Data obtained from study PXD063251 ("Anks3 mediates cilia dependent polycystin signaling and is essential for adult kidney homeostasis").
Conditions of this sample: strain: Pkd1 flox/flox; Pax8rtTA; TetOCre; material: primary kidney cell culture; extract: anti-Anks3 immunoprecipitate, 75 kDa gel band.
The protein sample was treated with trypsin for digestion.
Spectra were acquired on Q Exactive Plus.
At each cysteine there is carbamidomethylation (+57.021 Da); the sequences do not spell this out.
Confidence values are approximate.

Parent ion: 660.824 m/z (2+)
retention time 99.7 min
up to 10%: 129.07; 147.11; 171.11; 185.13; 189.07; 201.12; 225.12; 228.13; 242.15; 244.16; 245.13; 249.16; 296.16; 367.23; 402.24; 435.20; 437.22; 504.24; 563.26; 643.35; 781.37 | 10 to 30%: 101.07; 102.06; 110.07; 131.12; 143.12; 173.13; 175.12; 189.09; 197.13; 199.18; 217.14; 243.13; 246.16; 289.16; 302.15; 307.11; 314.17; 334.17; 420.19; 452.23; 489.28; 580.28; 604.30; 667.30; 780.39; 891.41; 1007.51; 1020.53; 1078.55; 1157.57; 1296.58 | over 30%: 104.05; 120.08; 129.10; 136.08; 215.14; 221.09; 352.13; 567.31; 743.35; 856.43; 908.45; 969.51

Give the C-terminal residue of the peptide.
Arginine, written R.

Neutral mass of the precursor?
The value is 1319.633 Da, the product of (m/z − 1.00728) and 2.

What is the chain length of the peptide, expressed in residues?
It has 10 residues.

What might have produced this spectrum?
{"YGMLLYQNYR": "high"}

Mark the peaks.
y5+ at 743.35, y6+ at 856.43, imm(M) at 104.05, imm(Y) at 136.08, y7+ at 969.51, b2+ at 221.09, b3+ at 352.13, y4+ at 580.28, y1+ at 175.12, imm(Q) at 101.07, y9+ at 1157.57, internal-GML at 302.15, internal-ML-CO at 217.14, y3+ at 452.23, y4-NH3+ at 563.26, internal-ML at 245.13, internal-GM at 189.07, y3-NH3+ at 435.20
Probable second peptide in the scan: ELAVQIYEEAR (2+, m/z 660.84): b2+ at 243.13, y2+ at 246.16, b3+ at 314.17, y4+ at 504.24, y5+ at 667.30, y6+ at 780.39, y7+ at 908.45, y9+ at 1078.55